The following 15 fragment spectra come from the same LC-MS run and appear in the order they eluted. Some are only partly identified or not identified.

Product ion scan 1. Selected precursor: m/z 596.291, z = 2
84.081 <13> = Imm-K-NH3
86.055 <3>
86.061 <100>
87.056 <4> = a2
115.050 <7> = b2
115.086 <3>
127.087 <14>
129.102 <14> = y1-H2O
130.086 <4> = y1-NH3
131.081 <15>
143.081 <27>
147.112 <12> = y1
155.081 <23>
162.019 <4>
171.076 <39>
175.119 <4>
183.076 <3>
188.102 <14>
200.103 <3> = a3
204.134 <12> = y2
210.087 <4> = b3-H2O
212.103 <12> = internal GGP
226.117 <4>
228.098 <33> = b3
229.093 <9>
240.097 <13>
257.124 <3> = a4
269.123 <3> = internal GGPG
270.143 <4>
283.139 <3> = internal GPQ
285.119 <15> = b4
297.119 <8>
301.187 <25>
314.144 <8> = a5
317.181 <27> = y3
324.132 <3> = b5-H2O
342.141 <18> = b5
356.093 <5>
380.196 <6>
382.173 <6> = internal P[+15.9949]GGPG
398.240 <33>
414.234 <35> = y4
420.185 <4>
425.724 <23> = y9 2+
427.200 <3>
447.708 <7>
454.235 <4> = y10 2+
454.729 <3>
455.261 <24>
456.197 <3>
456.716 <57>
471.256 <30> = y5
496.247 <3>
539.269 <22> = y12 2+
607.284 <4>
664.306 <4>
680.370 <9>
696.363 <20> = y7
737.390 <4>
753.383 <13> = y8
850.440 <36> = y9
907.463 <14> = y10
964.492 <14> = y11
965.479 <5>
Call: GGP[+15.9949]GGPGPQGPP[+15.9949]GK
Estimated confidence: low
Lower-ranked matches: GGP[+15.9949]GGP[+15.9949]GPQGPPGK (very low)
The fragments leave the site open.
Observed mass: 1190.567 Da

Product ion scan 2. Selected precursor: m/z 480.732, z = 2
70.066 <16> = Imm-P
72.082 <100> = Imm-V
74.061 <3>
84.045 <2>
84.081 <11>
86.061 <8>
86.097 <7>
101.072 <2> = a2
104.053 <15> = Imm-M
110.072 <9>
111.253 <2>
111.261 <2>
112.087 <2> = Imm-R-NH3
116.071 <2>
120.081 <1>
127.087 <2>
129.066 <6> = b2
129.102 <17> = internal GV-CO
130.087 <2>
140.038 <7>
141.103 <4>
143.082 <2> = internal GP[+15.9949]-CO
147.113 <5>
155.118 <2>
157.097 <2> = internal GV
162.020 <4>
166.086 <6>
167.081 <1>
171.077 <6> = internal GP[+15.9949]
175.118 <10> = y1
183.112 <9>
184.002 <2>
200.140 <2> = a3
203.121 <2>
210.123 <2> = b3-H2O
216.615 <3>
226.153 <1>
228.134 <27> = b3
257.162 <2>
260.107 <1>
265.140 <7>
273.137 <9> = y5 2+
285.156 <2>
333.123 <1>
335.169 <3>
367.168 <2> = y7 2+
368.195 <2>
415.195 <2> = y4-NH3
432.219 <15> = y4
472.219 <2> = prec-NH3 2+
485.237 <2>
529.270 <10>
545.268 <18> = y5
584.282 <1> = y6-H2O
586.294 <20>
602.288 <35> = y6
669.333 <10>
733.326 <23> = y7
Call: AGVMGP[+15.9949]P[+15.9949]GSR
Estimated confidence: low
Lower-ranked matches: AGVM[+15.9949]GPP[+15.9949]GSR (very low)
The fragments leave the site open.
Observed mass: 959.449 Da

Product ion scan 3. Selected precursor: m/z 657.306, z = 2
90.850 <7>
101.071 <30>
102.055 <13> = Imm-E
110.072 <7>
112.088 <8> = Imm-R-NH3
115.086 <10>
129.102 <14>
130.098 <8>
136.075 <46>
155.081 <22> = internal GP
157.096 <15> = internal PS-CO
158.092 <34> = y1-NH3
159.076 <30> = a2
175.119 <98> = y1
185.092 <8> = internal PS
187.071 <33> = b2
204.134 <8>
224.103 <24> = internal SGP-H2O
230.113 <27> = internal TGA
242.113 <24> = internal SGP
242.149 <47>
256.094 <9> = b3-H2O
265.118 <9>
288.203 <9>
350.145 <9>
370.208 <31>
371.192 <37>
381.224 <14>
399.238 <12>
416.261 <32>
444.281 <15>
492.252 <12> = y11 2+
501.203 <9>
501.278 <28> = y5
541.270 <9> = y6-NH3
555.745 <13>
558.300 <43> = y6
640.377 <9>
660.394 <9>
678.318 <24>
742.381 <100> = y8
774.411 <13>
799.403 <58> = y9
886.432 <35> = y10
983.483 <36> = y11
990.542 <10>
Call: GESGPSGP[+15.9949]AGPTGAR
Estimated confidence: medium
Lower-ranked matches: none close
Observed mass: 1312.597 Da

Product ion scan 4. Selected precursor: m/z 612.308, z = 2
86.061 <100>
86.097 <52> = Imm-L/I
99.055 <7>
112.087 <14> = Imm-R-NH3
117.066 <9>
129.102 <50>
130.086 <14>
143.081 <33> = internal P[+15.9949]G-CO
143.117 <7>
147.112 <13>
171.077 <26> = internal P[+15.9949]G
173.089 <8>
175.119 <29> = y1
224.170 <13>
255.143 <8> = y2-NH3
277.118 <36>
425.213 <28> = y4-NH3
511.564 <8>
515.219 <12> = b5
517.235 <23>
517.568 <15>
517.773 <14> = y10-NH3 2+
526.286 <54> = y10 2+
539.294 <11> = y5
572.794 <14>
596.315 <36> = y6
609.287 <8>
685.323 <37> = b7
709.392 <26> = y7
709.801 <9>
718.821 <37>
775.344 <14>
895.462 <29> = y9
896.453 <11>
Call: GDRGEIGPP[+15.9949]GPR
Estimated confidence: medium
Lower-ranked matches: none close
Observed mass: 1222.601 Da

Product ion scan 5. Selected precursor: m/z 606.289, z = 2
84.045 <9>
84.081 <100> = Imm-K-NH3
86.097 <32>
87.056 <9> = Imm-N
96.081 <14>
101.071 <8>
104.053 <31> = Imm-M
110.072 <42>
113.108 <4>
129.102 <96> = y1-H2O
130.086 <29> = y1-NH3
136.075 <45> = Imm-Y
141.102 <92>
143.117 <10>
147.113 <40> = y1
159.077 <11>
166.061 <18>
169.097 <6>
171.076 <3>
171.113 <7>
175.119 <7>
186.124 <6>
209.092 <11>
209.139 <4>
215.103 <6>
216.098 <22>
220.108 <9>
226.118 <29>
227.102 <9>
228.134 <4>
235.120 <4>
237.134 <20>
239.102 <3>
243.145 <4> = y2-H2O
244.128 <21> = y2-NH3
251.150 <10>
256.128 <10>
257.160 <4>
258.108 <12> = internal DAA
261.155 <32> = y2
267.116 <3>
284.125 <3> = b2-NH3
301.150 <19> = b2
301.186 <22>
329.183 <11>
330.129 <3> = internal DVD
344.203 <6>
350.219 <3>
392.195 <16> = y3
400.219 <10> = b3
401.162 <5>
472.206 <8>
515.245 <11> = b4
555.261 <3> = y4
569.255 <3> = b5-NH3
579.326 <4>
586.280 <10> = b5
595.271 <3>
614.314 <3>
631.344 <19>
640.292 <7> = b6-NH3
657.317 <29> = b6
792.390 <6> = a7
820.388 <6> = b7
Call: K[+57.0215]DVDAAYMNK
Estimated confidence: medium
Lower-ranked matches: none close
Observed mass: 1210.563 Da

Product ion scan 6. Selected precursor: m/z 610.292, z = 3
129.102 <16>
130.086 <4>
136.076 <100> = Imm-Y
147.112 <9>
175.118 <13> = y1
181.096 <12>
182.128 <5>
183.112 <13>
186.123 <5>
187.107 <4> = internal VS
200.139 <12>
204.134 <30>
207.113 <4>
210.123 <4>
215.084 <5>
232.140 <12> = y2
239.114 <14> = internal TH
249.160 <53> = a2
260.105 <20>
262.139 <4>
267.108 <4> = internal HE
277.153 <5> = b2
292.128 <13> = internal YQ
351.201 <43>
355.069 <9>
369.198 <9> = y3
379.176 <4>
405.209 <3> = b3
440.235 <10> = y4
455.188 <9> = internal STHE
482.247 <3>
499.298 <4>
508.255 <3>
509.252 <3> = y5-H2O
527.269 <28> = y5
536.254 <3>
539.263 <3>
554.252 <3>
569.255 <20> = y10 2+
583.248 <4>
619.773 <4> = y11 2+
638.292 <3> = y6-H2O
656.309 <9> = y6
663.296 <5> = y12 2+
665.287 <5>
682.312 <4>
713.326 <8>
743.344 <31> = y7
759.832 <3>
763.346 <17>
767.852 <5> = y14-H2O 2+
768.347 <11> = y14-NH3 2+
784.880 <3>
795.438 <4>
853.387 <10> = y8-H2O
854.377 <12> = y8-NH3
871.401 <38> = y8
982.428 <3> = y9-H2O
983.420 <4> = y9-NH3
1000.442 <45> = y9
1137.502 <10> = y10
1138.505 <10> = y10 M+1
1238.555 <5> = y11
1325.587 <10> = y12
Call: IYQVSTHEQSESAHGR
Estimated confidence: low
Lower-ranked matches: LYQVSTHEQSESAHGR (low)
The sequence fits with Ile and with Leu.
Observed mass: 1827.854 Da

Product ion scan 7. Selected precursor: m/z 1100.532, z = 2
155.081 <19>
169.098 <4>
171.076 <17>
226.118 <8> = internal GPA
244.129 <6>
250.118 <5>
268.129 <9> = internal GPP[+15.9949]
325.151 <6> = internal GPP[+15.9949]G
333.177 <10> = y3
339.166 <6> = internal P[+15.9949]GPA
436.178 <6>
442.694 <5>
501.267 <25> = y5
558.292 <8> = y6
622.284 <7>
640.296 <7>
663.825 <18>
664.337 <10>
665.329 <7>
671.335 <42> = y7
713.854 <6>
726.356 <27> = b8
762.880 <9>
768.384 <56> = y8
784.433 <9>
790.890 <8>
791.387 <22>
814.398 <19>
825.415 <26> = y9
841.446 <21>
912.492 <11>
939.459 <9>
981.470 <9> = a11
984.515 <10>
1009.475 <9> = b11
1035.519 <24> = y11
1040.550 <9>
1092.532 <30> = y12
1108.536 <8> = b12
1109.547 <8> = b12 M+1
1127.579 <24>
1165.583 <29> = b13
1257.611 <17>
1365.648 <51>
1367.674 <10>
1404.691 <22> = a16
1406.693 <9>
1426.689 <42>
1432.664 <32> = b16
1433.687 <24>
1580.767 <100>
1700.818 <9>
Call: GETGPAGRPGEVGPP[+15.9949]GPP[+15.9949]GPAGEK
Estimated confidence: very low
Lower-ranked matches: none close
Observed mass: 2199.049 Da

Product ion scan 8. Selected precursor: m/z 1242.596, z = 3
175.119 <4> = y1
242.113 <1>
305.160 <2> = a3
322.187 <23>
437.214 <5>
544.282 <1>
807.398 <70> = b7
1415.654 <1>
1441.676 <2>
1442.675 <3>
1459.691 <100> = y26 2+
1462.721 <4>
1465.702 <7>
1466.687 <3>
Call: NFAGNRFSDHVALLSVFQAWDDARM[+15.9949]GGEEAEIR isolated at M+1
Estimated confidence: very low
Lower-ranked matches: FLQKDIFEIGAFNWEIMESLKC[+57.0215]SDLEGSDFR isolated at M+1 (very low); NFAGNRFSDHVALLSVFQAW[+15.9949]DDARMGGEEAEIR isolated at M+1 (very low)
Observed mass: 3724.766 Da (M+1 peak)

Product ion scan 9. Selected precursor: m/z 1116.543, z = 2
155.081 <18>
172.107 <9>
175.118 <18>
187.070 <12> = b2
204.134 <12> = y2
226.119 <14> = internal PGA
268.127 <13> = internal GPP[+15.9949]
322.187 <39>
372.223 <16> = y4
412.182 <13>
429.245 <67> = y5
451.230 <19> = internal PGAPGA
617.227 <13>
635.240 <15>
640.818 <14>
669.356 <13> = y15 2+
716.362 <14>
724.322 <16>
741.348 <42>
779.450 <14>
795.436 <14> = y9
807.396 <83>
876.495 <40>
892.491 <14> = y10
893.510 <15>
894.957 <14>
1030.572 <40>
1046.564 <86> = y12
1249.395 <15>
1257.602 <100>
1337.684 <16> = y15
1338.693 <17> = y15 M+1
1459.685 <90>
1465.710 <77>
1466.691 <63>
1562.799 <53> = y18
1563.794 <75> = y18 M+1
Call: GENGSPGAPGAPGHPGPP[+15.9949]GPVGPAGK
Estimated confidence: very low
Lower-ranked matches: GENGSPGAPGAPGHP[+15.9949]GPPGPVGPAGK (very low); GENGSPGAPGAP[+15.9949]GHPGPPGPVGPAGK (very low)
The fragments leave the site open.
Observed mass: 2231.071 Da

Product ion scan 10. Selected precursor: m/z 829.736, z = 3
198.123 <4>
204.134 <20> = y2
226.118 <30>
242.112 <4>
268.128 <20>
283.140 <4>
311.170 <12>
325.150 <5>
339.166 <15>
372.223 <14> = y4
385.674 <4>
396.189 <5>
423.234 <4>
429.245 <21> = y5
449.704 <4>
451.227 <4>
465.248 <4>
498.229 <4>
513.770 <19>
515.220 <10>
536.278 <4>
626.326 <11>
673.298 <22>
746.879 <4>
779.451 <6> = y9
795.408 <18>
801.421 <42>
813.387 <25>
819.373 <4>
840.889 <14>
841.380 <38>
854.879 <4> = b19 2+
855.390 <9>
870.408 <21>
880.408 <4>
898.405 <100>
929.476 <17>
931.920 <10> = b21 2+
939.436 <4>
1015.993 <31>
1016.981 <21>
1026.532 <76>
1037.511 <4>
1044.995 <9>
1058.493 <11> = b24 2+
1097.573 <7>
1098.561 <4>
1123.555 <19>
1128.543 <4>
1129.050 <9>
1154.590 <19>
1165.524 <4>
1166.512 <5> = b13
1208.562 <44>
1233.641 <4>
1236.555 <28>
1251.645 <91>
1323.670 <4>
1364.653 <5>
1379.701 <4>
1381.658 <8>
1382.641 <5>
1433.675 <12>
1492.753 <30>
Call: DRGENGSPGAPGAPGHPGPPGPVGPAGK
Estimated confidence: very low
Lower-ranked matches: none close
Observed mass: 2486.186 Da

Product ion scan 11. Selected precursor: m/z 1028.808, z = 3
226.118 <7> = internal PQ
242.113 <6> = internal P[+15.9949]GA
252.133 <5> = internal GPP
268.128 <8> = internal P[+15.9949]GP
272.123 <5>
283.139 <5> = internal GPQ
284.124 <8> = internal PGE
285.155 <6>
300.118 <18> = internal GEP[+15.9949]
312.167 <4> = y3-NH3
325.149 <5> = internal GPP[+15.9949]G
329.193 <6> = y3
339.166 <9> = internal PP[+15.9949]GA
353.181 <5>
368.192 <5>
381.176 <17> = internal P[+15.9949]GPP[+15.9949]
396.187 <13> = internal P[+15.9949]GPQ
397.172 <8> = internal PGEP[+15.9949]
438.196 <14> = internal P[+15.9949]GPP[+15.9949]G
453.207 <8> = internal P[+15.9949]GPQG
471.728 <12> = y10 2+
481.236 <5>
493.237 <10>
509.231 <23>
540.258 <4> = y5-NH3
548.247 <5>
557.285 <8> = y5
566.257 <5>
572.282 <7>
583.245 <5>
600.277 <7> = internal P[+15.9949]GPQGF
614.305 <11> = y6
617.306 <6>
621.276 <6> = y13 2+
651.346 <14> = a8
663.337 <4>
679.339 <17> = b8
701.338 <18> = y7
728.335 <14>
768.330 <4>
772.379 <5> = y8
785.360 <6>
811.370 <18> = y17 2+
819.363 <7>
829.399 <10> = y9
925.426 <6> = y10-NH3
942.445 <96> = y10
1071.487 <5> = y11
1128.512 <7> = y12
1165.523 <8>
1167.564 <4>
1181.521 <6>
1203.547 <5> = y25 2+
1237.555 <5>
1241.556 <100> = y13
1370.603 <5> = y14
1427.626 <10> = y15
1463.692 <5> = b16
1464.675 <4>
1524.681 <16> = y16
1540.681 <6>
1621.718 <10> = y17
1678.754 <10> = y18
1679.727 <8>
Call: GLP[+15.9949]GPP[+15.9949]GAP[+15.9949]GPQGFQGPPGEP[+15.9949]GEP[+15.9949]GASGPMGPR
Estimated confidence: medium
Lower-ranked matches: none close
Observed mass: 3083.402 Da

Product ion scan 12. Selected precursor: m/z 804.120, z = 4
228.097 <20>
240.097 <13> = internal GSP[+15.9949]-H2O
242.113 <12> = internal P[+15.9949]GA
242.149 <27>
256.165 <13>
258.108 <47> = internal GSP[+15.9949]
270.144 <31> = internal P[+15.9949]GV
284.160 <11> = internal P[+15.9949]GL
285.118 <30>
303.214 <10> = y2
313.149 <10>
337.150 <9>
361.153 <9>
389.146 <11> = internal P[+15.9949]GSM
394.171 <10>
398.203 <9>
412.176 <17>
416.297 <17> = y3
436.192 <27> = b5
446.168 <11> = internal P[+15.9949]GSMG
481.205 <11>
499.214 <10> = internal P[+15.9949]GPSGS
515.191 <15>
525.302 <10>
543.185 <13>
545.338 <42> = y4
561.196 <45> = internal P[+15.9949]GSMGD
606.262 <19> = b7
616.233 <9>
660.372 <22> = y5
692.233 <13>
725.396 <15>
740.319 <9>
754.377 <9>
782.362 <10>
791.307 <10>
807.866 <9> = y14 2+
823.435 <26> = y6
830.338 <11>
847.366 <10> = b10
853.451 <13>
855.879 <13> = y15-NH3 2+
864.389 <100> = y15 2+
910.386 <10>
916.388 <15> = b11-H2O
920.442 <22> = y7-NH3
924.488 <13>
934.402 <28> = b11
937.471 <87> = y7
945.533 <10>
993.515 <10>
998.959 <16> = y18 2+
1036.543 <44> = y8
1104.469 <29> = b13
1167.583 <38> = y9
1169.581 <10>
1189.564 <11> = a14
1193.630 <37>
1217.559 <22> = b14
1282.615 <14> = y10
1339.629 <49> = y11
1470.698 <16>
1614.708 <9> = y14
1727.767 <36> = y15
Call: GHP[+15.9949]GAP[+15.9949]GPSGSP[+15.9949]GLP[+15.9949]GVP[+15.9949]GSMGDMVNYDEIKR
Estimated confidence: medium
Lower-ranked matches: none close
Observed mass: 3212.451 Da

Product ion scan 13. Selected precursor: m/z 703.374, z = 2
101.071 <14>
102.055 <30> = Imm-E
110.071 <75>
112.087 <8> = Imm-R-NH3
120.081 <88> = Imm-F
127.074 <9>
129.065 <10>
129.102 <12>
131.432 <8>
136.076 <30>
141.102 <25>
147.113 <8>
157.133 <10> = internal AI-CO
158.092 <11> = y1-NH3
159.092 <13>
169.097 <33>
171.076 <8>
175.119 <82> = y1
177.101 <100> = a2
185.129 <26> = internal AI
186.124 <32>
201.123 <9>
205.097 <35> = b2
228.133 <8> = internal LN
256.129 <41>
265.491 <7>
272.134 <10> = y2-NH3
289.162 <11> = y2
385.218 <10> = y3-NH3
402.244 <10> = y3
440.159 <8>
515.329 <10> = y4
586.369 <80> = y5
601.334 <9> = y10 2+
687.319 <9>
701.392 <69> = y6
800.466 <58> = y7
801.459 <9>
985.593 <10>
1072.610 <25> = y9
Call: GFESK[+57.0215]VDAILNR
Estimated confidence: medium
Lower-ranked matches: none close
Observed mass: 1404.733 Da

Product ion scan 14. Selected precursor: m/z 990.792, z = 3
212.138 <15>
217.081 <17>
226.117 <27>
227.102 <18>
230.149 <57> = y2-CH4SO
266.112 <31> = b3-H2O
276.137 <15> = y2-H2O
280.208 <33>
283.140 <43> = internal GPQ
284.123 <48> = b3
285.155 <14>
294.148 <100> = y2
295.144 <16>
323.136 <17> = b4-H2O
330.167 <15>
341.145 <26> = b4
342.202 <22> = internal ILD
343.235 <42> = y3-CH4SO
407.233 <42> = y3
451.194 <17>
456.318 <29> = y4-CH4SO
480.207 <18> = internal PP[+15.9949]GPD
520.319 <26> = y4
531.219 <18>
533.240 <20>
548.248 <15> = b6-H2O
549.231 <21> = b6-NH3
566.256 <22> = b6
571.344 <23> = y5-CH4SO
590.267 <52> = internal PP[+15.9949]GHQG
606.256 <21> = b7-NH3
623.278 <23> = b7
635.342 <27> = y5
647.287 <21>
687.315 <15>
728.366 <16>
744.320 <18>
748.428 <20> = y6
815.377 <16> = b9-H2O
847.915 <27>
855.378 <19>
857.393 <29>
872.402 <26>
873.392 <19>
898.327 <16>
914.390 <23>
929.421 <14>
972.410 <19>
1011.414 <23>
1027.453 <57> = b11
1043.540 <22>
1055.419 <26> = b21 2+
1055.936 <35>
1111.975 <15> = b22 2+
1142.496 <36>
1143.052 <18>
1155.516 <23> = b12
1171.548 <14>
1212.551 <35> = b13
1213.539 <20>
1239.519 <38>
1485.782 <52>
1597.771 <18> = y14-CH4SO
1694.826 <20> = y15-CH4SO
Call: GPEGPQGPP[+15.9949]GHQGPP[+15.9949]GPDEC[+57.0215]EILDIIM[+15.9949]K
Estimated confidence: very low
Lower-ranked matches: none close
Observed mass: 2969.354 Da

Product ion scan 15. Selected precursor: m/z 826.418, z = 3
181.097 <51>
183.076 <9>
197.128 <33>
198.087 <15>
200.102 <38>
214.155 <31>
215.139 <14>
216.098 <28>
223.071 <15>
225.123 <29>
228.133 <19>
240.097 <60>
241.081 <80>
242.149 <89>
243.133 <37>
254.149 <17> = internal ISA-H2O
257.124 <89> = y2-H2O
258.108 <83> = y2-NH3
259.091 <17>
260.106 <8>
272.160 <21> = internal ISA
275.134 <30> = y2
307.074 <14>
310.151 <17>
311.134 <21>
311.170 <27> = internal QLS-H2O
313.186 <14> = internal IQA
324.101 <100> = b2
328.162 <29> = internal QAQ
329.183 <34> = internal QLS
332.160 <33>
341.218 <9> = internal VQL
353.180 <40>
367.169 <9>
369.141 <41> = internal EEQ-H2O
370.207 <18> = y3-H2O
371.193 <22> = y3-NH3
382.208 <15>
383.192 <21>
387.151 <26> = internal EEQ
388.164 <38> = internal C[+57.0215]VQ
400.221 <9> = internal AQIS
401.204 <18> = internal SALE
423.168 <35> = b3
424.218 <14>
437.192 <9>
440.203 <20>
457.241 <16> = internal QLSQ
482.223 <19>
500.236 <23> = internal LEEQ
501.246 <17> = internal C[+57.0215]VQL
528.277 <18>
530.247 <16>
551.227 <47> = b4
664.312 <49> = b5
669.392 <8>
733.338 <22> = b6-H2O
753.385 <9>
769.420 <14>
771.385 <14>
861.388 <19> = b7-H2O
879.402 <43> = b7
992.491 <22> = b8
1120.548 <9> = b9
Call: YC[+57.0215]VQLSQIQAQISALEEQLQQ
Estimated confidence: fairly high
Lower-ranked matches: none close
Molecular formula: C106H173N29O37S
Backbone bonds with an ion: 8 of 20
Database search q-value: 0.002
Protein: Keratin, type I cytoskeletal 10 (KRT10, P13645)
Organism: Homo sapiens
Observed mass: 2476.232 Da

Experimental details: Derived from Homo sapiens. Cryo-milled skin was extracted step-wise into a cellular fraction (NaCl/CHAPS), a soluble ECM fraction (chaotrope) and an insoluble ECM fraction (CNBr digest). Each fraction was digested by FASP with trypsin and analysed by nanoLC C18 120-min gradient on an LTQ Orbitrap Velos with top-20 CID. Sample conditions: material: skin, inner arm (sun-protected). The digestion used trypsin. Mass spectrometer used: LTQ Orbitrap Velos.